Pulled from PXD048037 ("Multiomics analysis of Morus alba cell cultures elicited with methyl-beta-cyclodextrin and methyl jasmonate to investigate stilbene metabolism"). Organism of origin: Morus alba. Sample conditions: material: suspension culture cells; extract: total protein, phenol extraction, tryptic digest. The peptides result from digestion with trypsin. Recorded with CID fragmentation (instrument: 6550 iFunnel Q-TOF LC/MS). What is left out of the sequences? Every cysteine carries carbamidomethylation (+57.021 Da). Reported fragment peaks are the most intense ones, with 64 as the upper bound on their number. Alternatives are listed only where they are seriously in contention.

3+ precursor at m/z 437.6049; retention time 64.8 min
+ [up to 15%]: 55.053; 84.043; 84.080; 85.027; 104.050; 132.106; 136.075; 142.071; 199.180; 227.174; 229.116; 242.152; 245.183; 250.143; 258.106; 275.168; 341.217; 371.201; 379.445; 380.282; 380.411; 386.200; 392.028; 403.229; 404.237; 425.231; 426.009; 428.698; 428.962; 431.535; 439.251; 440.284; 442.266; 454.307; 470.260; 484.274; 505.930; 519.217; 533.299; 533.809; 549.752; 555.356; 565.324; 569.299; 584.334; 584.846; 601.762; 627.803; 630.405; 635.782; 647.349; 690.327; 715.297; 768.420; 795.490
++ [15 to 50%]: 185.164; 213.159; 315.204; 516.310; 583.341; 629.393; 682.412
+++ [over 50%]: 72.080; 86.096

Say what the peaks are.
72.080 (Imm-V); 84.043 (Imm-E-H2O); 84.080 (Imm-K-NH3); 86.096 (Imm-L/I); 185.164 (a2); 199.180 (LI-CO internal); 213.159 (b2); 227.174 (LI internal); 229.116 (VE internal); 250.143 (y4-NH3++); 258.106 (EGA internal); 275.168 (y2); 315.204 (y5++); 341.217 (GALV internal); 386.200 (y3-NH3); 403.229 (y3); 442.266 (a5); 470.260 (b5); 516.310 (y4); 565.324 (b6-H2O); 583.341 (b6); 629.393 (y5); 682.412 (b7); 795.490 (b8)

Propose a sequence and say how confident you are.
LVEGALVLIQQK (confidence 0.99)

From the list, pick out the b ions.
b2, b5, b6, b7 and b8.

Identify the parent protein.
Putative nitronate monooxygenase (L484_010808, W9SAP4, Morus notabilis), residues 317 to 328.

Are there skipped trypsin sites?
No missed cleavages.

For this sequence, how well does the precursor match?
The calculated value is m/z 437.6063, and the resulting error is -3.1 ppm.